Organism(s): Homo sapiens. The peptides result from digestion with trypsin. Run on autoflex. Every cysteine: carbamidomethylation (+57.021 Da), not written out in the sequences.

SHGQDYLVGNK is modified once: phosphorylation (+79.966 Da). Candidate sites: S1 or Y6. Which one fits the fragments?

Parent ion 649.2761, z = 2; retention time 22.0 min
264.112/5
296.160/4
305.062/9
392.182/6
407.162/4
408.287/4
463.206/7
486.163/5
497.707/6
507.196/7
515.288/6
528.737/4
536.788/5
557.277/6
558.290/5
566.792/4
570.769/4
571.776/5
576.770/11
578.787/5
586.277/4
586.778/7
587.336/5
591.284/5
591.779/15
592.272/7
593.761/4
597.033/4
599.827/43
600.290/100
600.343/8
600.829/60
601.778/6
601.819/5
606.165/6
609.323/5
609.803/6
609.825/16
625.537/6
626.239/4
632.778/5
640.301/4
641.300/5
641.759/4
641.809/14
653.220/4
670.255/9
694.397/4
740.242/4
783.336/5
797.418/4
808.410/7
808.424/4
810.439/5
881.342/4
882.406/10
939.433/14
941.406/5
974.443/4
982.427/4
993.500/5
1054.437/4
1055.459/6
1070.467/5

Site assignment: S1 (S(ph)HGQDYLVGNK). With the modification on S1 there is a fit to b2 at 305.062, y7 at 808.424 and y9 at 993.500; with it on Y6 there is not.

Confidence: near certain
Explained peaks: y7 = 808.42 | y9 = 993.50 | b2 = 305.06 | y10-NH3++ = 557.28 | b3-H3PO4 = 264.11 | b5-H3PO4 = 507.20 | b6-H3PO4 = 670.26 | b7-H3PO4 = 783.34 | b7-H3PO4++ = 392.18 | b8-H3PO4 = 882.41 | b9-H3PO4 = 939.43 | parent-H3PO4++ = 600.29